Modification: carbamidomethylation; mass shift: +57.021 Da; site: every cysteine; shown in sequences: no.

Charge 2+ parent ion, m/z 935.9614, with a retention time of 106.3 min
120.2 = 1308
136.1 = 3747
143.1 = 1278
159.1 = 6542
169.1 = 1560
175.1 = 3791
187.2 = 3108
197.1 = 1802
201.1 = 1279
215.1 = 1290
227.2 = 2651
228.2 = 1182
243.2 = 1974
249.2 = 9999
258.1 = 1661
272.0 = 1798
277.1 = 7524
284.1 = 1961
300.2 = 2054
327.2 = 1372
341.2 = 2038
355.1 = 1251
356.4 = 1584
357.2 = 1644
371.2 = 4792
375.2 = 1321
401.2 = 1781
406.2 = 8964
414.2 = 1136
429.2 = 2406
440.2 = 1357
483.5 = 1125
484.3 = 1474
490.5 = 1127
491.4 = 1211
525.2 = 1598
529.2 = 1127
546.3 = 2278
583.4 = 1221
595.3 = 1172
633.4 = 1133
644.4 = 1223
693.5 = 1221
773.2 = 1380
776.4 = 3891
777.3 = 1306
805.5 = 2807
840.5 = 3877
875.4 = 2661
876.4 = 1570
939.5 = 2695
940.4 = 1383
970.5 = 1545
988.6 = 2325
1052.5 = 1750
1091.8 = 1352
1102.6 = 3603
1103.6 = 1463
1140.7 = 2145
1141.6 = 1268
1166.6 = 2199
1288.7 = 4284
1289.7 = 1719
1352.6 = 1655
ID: YIEIWNLVFM[Oxidation]QNER (99%)
Modifications: oxidation on M10; Theoretical neutral mass: 1869.9084 Da; Error: -0.1 ppm; Matched intensity: 39%; Bond coverage: 9 of 13; Source protein: Alanine--tRNA ligase (alaS, A0QWQ4); Position in protein: 195-208; Species: Mycolicibacterium smegmatis; Observed mass: 1869.908 Da
Ions assigned: y1 175.1, y4 546.3, y6 840.5, y7 939.5, y8 1052.5, y9 1166.6, y10 1352.6, b2 277.1, b3 406.2, y3-NH3 401.2, y4-NH3 529.2, a2 249.2, a4 491.4, imm(F) 120.2, imm(W) 159.1, y7 13C 940.4

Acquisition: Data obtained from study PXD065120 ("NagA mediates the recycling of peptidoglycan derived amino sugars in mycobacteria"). The origin of the sample is Mycolicibacterium smegmatis. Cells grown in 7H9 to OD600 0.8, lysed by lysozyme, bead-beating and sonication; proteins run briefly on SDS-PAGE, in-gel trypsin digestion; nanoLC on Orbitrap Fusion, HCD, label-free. Recorded for this sample: material: whole cells; medium: Middlebrook 7H9; time: mid-exponential phase (OD600 0.8); genotype: wild type. Enzyme: trypsin. Data acquired on Orbitrap Fusion. The fragment scans are low resolution (about ±0.5 m/z).